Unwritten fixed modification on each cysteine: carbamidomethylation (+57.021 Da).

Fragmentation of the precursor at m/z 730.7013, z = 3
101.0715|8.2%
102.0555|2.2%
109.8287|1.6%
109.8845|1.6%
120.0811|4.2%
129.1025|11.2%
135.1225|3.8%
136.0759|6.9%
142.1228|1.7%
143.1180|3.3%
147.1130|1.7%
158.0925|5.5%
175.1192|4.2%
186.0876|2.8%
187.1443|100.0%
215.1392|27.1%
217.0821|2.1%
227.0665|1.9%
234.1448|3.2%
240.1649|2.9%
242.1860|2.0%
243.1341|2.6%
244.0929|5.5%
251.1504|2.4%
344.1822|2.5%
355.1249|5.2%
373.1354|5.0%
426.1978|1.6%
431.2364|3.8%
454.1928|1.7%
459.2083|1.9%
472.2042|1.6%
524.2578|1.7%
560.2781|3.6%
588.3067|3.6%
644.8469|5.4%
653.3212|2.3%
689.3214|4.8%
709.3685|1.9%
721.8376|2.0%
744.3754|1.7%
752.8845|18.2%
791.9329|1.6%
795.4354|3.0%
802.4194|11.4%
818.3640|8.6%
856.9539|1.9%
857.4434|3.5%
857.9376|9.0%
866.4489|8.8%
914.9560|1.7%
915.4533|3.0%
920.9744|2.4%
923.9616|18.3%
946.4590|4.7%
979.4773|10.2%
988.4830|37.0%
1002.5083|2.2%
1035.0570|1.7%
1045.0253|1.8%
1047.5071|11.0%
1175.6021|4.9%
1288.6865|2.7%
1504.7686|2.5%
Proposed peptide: TLEDQVSELKTKEEEQQR (near certain)
Chemical formula: C90H152N26O37
Calculated monoisotopic mass: 2189.0812 Da
Bonds covered: 16 of 17
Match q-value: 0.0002
From protein: Myosin-1 (Myh1, Q5SX40)
Location: 1258-1275
Observed mass: 2189.082 Da
Order taken from the database: none
Fragment ions: 101.07 [imm Q]; 102.06 [imm E]; 158.09 [y_1-NH3]; 175.12 [y_1]; 187.14 [a_2]; 215.14 [b_2]; 217.08 [int(SE)]; 242.19 [int(LK)]; 243.13 [int(LE)]; 244.09 [int(DQ)]; 344.18 [b_3]; 355.12 [int(EDQ-H2O)]; 373.14 [int(EDQ)]; 431.24 [y_3]; 459.21 [b_4]; 472.20 [int(EDQV)]; 524.26 [y_8++]; 560.28 [y_4]; 588.31 [y_9++]; 644.85 [y_10++]; 689.32 [y_5]; 709.37 [y_11++]; 744.38 [y_12-NH3++]; 752.88 [y_12++]; 802.42 [y_13++]; 818.36 [y_6]; 857.44 [y_14-H2O++]; 857.94 [y_14-NH3++]; 866.45 [y_14++]; 914.96 [y_15-H2O++]; 915.45 [y_15-NH3++]; 923.96 [y_15++]; 946.46 [y_7]; 979.48 [y_16-H2O++]; 988.48 [y_16++]; 1045.03 [y_17++]; 1047.51 [y_8]; 1175.60 [y_9]; 1288.69 [y_10]; 1504.77 [y_12]

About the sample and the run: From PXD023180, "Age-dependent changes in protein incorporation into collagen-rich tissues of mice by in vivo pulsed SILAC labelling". The sample is from Mus musculus. Experimental condition: treatment: pulsed SILAC heavy lysine diet. Proteins were proteolysed with trypsin. Ions fragmented via HCD.